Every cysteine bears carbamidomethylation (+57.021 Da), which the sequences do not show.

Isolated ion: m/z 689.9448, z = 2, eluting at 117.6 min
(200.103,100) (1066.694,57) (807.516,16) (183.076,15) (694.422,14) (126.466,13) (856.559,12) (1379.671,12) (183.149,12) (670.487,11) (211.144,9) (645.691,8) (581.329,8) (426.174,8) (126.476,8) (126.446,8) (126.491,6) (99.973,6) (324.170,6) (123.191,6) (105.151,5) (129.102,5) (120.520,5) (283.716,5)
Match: AQLPLWLALLLK
Confidence in the match: strong, 90%
Modifications: none | Theoretical neutral mass: 1377.8748 Da | Error: +0.2 ppm | Share of listed intensity explained: 63% | Bonds covered: 4 of 11 | Observed mass: 1377.875 Da | Order not shown by the fragments: A1-Q2, P4-L5, L7-K12
Labelled peaks: 129.102 y1-H2O, 183.076 b2-NH3, 183.149 int. LP-CO, 200.103 b2, 211.144 int. LP, 670.487 y6, 856.559 y7, 1066.694 y9

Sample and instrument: Sample source (organism): Sordaria macrospora. Conditions of this sample: strain: R19027 (wild type); genotype: wild type; genome: PRJNA391581; material: mycelium; time: 7 days; medium: BMM liquid medium; method: trypsin digestion, pH 8. Cleavage enzyme: trypsin.